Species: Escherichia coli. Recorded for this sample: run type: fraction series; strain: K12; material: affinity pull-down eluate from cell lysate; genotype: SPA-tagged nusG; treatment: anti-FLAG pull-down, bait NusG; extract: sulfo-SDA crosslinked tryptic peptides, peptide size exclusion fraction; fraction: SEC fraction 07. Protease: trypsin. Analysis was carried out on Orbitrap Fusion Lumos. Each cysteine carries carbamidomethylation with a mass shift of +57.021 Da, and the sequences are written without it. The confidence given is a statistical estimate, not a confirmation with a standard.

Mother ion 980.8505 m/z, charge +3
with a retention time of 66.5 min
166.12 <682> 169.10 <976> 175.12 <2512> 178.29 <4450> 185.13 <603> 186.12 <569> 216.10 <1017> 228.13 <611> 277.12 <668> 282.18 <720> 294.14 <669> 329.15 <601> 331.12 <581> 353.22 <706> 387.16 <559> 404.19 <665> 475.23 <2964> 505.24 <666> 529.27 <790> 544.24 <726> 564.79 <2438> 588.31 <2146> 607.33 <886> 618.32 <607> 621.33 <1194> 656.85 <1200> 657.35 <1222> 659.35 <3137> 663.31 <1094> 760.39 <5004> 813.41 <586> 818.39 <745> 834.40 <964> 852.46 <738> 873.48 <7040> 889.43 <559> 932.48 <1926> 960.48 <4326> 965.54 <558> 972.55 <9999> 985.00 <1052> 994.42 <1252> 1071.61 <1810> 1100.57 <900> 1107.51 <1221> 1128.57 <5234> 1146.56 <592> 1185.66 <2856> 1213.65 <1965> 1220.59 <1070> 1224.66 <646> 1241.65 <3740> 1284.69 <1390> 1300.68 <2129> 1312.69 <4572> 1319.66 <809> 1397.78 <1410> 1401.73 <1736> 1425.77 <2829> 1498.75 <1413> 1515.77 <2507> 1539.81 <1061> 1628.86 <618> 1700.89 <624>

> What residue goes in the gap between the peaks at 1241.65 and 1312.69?
Measured gap 71.04 versus residue mass 71.04: a match to alanine (A).

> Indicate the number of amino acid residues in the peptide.
Residue count: 27.

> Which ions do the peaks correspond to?
- y1, 175.12
- y3, 404.19
- y4, 475.23
- y5, 588.31
- y6, 659.35
- y7, 760.39
- y8, 873.48
- y9, 972.55
- y10, 1071.61
- y11, 1185.66
- y12, 1300.68
- y13, 1401.73
- y14, 1515.77
- y15, 1628.86
- b2, 277.12
- b5, 663.31
- b8, 960.48
- b9(2+), 529.27
- b10, 1128.57
- b10(2+), 564.79
- b11, 1241.65
- b11(2+), 621.33
- b12, 1312.69
- b12(2+), 656.85
- b13, 1425.77
- b14, 1539.81
- b18(2+), 985.00
- y3-NH3, 387.16
- y14-NH3, 1498.75
- b23-H2O(2+), 1224.66
- a8, 932.48
- a10, 1100.57
- a11, 1213.65
- a12, 1284.69
- a13, 1397.78
- int. PA, 169.10
- int. AI, 185.13
- int. NT, 216.10
- int. LN, 228.13
- int. LPA, 282.18
- int. DNV, 329.15
- int. NTD, 331.12
- int. PAIA, 353.22
- b12(2+) M+1, 657.35

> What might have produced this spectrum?
FETERPSLPAIALNTDNVVLTAIANDR (99%)

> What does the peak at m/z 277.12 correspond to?
m/z 277.12: b2, the first 2 residues (FE), charge 1+.

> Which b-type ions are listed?
b2, b5, b8, b9, b10, b11, b12, b13, b14 and b18.

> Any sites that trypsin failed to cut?
The peptide contains none.

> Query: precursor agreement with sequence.
Compared with the calculated m/z (980.8524), the error amounts to -1.9 ppm.